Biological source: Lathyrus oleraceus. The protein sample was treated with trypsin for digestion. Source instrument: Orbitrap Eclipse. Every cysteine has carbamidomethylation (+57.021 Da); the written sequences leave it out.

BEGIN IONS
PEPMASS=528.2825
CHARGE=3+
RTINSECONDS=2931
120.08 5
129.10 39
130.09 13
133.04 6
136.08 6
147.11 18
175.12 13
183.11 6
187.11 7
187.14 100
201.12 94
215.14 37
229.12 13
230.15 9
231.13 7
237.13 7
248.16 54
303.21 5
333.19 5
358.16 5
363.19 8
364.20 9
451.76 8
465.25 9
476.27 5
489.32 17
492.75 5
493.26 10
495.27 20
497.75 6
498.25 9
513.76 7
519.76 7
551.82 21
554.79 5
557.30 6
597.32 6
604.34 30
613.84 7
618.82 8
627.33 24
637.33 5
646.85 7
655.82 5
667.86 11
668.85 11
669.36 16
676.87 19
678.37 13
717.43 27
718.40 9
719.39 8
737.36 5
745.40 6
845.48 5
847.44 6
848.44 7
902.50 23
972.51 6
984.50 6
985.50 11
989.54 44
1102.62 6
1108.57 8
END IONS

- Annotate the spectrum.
  201.12 -> a2+, 248.16 -> y2+, 129.10 -> y1-H2O+, 604.34 -> y10-H2O++, 147.11 -> y1+, 669.36 -> y11-NH3++, 130.09 -> y1-NH3+, 229.12 -> b2+, 718.40 -> y6+, 230.15 -> y2-H2O+, 363.19 -> y3+, 847.44 -> y7+, 984.50 -> y8+, 497.75 -> b8++, 358.16 -> b3+, 492.75 -> y8++, 476.27 -> y4+

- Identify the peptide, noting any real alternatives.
  DLELKHEEILDTK (near certain, 99%)

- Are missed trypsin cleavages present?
  It contains 1, located after K5.

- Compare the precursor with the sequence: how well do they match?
  The calculated m/z equals 528.2823; accordingly, the error equals +0.4 ppm.

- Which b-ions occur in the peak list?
  b2, b3 and b8.

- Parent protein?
  SLH domain-containing protein (KIW84_022914, A0A9D4YFH8, Pisum sativum), residues 471 to 483.